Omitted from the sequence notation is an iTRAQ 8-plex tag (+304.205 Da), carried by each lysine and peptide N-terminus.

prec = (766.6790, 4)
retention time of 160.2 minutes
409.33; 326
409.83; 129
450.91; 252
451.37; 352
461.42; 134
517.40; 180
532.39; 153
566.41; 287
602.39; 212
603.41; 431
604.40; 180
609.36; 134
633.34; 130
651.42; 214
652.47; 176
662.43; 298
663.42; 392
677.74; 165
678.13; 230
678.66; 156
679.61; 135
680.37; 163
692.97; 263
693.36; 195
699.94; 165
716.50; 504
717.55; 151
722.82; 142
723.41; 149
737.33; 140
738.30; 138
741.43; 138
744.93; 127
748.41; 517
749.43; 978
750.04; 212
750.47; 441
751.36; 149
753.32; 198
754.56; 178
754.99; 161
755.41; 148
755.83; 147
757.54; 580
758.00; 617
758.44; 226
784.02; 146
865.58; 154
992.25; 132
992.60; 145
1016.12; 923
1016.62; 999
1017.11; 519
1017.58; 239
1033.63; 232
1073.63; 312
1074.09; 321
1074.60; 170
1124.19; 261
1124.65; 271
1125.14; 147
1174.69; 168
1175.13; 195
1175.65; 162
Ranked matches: {"GVAALTTDPAVQAIVLDTASDALDK": 0.99}
PTMs: only the fixed ones; Formula: C120[13C]14H227N33[15N]2O45; Theoretical neutral mass: 3062.6961 Da; Intensity explained: 28%; Cleavages seen: 11 of 24; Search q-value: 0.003; Precursor neutral mass: 3062.687 Da; Order not shown by the fragments: G1-V2, P9-D17, T18-S20, D21-L23
Fragment assignments:
m/z 451.37: y1
m/z 461.42: b2
m/z 532.39: b3
m/z 566.41: y2
m/z 603.41: b4
m/z 604.40: b4 13C
m/z 662.43: y3-NH3
m/z 716.50: b5
m/z 717.55: b5 13C
m/z 865.58: y5
m/z 1016.12: y17 2+
m/z 1033.63: b8
m/z 1073.63: y18 2+
m/z 1124.19: y19 2+
m/z 1124.65: y8
m/z 1174.69: y20 2+

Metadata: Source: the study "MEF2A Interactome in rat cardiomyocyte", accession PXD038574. Sample organism: Rattus norvegicus. Proteins were digested with trypsin. Instrument: Orbitrap Fusion; fragmentation: CID. Fragment tolerance: 0.5 m/z.